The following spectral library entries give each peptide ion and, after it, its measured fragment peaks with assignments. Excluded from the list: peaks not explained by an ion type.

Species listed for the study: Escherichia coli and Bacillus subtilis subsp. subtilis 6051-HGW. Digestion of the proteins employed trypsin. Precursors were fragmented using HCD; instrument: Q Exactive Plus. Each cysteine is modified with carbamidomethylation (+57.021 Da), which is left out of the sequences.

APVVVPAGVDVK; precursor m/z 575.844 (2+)
84.081:425 immonium K-NH3
129.102:272 y1-H2O
141.102:255 a2
147.113:145 y1
169.097:368 b2
246.181:109 y2
268.165:337 b3
296.197:268 int. PVV
325.188:37 int. VPAG
339.239:169 a4
367.232:409 b4
395.265:120 int. PVVV
438.309:49 a5
440.212:158 int. PAGVD
466.303:148 b5
539.282:178 int. PAGVDV
685.387:999 y7
766.443:37 y8-H2O
784.453:362 y8
883.525:308 y9
Estimated confidence: secure

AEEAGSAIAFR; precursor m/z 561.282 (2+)
84.045:81 immonium E-H2O
86.097:374 immonium L/I
102.056:113 immonium E
173.092:825 a2
175.120:128 y1
201.087:999 b2
330.130:134 b3
393.224:416 y3
506.307:156 y4
577.347:307 y5
664.375:115 y6
721.397:664 y7
792.435:549 y8
921.469:446 y9
Estimated confidence: secure